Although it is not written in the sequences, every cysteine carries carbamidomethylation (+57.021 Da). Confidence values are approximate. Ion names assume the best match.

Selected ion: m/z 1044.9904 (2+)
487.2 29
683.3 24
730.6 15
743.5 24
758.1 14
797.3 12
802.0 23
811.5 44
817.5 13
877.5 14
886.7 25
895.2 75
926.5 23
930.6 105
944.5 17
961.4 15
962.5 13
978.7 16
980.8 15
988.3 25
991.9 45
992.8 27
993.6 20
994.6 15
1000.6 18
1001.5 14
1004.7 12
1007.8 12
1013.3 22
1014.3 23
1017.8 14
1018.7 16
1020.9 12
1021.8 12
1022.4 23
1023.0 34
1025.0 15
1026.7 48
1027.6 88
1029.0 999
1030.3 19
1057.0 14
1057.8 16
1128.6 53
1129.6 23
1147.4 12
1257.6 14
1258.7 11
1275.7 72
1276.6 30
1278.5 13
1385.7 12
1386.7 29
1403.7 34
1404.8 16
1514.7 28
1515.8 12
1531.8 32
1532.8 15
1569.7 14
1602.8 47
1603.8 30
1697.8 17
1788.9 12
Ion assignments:
683.3: y6
811.5: y7
926.5: y8
1027.6: y9
1128.6: y10
1275.7: y11
1403.7: y12
1531.8: y13
1602.8: y14
802.0: y14^2
895.2: y15^2
988.3: y16^2
487.2: b3
1278.5: b10
1569.7: b12
1697.8: b13
1386.7: y12-NH3
1514.7: y13-NH3
1129.6: y10 M+1
1276.6: y11 M+1
1404.8: y12 M+1
1515.8: y13-NH3 M+1
1532.8: y13 M+1
1603.8: y14 M+1
Match: NWWAQQFTTDKYQGSTK
Conf.: 0.99
PTMs: none
Molecular formula: C95H133N25O29
Error: -1.8 ppm
Share of listed intensity explained: 31%
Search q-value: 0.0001
Protein match: Glucosidase II subunit alpha (CHLRE_03g190500v5, A0A2K3DYA8)
Position in protein: 460-476

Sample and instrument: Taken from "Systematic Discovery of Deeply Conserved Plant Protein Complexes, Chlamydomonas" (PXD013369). Biological source: Chlamydomonas reinhardtii. Native lysis (liquid N2 grinding, freeze-thaw, NP40 buffer, sonication) or CelLytic PN nuclear extraction; SEC (BioSep-SEC-s4000) or mixed-bed ion exchange (PolyWAX-PolyWAX-PolyCAT); trypsin digestion (SP3 or in solution); C18 desalting; 75 min topspeed CID LC-MS/MS on Orbitrap Fusion or Fusion Lumos. Sample conditions: run type: fraction series; material: whole cells; fraction: 50. Protease: trypsin. Fragmentation was done with CID. The fragment scans are low resolution (about ±0.5 m/z).